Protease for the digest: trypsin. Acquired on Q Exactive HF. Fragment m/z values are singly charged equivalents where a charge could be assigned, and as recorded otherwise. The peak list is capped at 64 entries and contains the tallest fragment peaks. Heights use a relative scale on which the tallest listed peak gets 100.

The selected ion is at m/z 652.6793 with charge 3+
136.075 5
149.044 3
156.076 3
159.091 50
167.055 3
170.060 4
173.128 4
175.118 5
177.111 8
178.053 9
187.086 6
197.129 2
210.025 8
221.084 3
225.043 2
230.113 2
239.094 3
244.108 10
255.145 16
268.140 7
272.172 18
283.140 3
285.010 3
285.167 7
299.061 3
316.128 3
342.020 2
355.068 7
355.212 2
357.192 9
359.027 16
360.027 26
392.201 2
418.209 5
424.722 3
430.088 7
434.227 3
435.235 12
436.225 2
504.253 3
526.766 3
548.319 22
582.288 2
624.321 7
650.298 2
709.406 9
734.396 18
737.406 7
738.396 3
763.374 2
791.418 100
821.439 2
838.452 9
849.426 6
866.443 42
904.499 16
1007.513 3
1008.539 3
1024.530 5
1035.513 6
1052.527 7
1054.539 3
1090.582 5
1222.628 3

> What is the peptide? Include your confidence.
QRPGQGLEWIGWIYPR
Probability correct: 99%

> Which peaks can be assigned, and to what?
175.12  y1
272.17  y2
435.24  y3
548.32  y4
734.40  y5
791.42  y6
904.50  y7
1090.58  y8
285.17  b2
624.32  b6
737.41  b7
866.44  b8
1052.53  b9
526.77  b9(2+)
1222.63  b11
255.15  y2-NH3
418.21  y3-NH3
268.14  b2-NH3
849.43  b8-NH3
424.72  b8-H2O(2+)
1035.51  b9-NH3
709.41  a7
838.45  a8
1024.53  a9
244.11  internal GW
283.14  internal PGQ
316.13  internal EW
357.19  internal WIG
582.29  internal PGQGLE
136.08  imm Y
159.09  imm W

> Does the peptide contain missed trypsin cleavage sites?
There are none.

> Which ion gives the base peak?
The m/z 791.418 peak is y6, meaning the last 6 residues (GWIYPR), charge 1+.